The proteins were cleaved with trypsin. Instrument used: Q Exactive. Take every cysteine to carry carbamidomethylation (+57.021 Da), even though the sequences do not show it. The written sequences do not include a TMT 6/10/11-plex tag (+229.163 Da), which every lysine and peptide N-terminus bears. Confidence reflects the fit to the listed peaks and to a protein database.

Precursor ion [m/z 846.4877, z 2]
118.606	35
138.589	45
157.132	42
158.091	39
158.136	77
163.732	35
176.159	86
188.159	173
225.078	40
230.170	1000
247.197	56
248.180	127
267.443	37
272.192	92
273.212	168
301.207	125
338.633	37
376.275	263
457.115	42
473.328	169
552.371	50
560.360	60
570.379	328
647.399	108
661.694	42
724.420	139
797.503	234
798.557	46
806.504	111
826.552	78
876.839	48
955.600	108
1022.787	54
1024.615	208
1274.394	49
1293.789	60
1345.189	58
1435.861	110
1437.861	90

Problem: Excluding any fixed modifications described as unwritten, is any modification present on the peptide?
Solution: Yes. What should be reported: phosphorylation on S6.

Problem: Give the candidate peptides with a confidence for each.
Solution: APAKES[+79.9663]PPK
P(correct): 0.99

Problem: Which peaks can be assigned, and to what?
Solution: y1 (376.275), y2 (473.328), y3 (570.379), b1 (301.207), b4 (826.552), b5 (955.600), y3-H2O (552.371), y8-H3PO4 (1293.789), y8-H3PO4 2+ (647.399), b6-H3PO4 (1024.615), a1 (273.212), a4 (798.557), p-H3PO4 2+ (797.503), whole tag (230.170)

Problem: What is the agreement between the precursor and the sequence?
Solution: Compared with the calculated m/z (846.4887), the error amounts to -1.1 ppm.